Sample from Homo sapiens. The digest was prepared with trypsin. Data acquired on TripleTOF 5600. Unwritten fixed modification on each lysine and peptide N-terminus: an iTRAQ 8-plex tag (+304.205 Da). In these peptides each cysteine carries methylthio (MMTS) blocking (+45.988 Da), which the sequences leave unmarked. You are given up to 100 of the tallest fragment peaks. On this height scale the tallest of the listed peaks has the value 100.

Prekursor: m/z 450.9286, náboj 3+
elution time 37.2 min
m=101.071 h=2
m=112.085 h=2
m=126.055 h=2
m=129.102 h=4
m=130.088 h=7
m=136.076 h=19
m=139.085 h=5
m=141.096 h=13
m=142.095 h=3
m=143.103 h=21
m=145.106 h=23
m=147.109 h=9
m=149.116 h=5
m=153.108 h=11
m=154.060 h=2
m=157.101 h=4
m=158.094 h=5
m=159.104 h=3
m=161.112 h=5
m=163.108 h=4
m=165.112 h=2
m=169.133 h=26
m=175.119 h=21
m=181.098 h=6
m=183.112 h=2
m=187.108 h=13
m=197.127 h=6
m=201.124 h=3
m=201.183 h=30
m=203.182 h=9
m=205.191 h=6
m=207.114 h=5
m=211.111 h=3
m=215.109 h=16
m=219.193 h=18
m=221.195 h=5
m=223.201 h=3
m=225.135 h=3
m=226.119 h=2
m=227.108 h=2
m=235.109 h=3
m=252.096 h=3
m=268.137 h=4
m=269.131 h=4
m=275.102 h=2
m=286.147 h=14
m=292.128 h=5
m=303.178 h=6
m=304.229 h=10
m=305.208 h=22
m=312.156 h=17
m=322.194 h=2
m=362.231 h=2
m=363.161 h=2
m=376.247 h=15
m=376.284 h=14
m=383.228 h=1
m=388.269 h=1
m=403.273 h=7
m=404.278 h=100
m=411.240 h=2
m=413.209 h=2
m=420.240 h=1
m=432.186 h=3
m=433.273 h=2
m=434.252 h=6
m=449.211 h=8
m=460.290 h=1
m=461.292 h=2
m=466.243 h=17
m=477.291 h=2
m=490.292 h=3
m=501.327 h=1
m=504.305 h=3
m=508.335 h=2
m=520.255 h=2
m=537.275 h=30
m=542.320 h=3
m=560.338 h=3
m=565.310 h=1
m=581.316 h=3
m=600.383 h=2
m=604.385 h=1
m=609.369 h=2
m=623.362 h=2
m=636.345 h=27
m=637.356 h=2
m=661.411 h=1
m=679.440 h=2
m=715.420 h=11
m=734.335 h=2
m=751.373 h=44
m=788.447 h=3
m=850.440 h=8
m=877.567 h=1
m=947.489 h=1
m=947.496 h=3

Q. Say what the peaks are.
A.
- y1 +R, 175.119
- y2 +Q, 303.178
- y3 +Y, 466.243
- y4 +A, 537.275
- y5 +V, 636.345
- y6 +D, 751.373
- y7 +V, 850.440
- y8 +P, 947.496
- b1 +V, 404.278
- b2 +P, 501.327
- b4 +VD, 715.420
- y1-NH3, 158.094
- y2-NH3, 286.147
- y3-NH3, 449.211
- y4-NH3, 520.255
- y6-NH3, 734.335
- a1, 376.284
- internal PV-CO, 169.133
- internal PV, 197.127
- internal AY-CO, 207.114
- internal AY, 235.109
- internal YQ, 292.128
- internal PVD, 312.156
- Imm-Q, 101.071
- Imm-R-NH3, 112.085
- Imm-Y, 136.076

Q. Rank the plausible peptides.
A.
- VPVDVAYQR - 99%

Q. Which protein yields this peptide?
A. Plectin (PLEC, Q15149), residues 3620 to 3628 (other genes whose proteins hold it: 1).